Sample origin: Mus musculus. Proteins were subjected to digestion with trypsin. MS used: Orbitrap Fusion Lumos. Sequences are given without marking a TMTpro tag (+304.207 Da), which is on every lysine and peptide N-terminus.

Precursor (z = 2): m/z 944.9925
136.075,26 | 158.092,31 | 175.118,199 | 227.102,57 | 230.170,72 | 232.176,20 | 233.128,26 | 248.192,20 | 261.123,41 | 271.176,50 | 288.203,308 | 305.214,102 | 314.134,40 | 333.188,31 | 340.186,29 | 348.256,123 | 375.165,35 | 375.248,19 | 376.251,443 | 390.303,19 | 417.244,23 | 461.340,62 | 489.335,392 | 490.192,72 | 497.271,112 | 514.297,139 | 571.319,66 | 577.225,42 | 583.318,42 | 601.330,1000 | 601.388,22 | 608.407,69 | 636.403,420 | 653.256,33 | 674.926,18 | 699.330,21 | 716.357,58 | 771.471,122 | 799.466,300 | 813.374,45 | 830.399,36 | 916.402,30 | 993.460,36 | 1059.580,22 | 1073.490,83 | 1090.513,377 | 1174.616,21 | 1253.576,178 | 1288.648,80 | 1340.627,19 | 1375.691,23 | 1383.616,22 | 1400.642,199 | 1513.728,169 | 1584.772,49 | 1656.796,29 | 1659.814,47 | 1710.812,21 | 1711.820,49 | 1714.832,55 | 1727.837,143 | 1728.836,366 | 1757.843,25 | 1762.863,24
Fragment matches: {"175.118": "y1", "288.203": "y2", "417.244": "y3", "514.297": "y4", "601.330": "y5", "716.357": "y6", "830.399": "y7", "993.460": "y8", "1090.513": "y9", "1253.576": "y10", "1400.642": "y11", "1513.728": "y12", "376.251": "b1", "489.335": "b2", "636.403": "b3", "799.466": "b4", "1059.580": "b6", "1288.648": "b8", "1375.691": "b9", "158.092": "y1-17", "271.176": "y2-17", "497.271": "y4-17", "583.318": "y5-18", "699.330": "y6-17", "813.374": "y7-17", "1073.490": "y9-17", "1383.616": "y11-17", "348.256": "a1", "461.340": "a2", "608.407": "a3", "771.471": "a4", "227.102": "internal PE", "233.128": "internal YP-28", "261.123": "internal YP", "314.134": "internal SPE", "340.186": "internal PEL", "375.165": "internal PYN", "490.192": "internal PYND", "577.225": "internal PYNDS", "136.075": "Y immonium", "305.214": "cleaved tag"}
Ranking:
- ALFYPYNDSPELR (near certain)
Mods: only the fixed ones
Calculated monoisotopic mass: 1887.9692 Da
Explained intensity: 83%
Bonds covered: 12 of 12
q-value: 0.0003
Order taken from the database: none